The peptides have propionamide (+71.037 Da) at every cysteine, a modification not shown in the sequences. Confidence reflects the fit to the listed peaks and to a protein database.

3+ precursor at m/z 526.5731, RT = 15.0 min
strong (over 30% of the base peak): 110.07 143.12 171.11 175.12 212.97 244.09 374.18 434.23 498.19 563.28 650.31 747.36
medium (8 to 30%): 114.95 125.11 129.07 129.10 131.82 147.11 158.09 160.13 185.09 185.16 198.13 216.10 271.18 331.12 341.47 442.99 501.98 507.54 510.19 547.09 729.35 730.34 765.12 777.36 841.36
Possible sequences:
1. AVDQSDSQPSEASTR (highly likely)
Backbone bonds with an ion: 6 of 14
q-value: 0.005
Observed mass: 1576.697 Da
Peptide ends: one end was not made by the enzyme
Order taken from the database: A1-V2, D3-Q8, A12-T14
What each peak is: 175.12 y1, 434.23 y4, 563.28 y5, 650.31 y6, 747.36 y7, 374.18 y7++, 171.11 b2, 158.09 y1-NH3, 729.35 y7-H2O, 730.34 y7-NH3, 143.12 a2, 185.09 PS internal, 216.10 QS internal, 244.09 DQ internal, 331.12 DQS internal

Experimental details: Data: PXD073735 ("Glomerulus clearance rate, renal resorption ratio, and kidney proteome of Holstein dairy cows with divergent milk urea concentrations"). The specimen is from Bos taurus. The sample: strain: German Holstein; material: kidney cortex and medulla; medium: total mixed ration, 15% crude protein. The peptides come from proteins digested with trypsin. Mass spectrometer used: Q Exactive HF.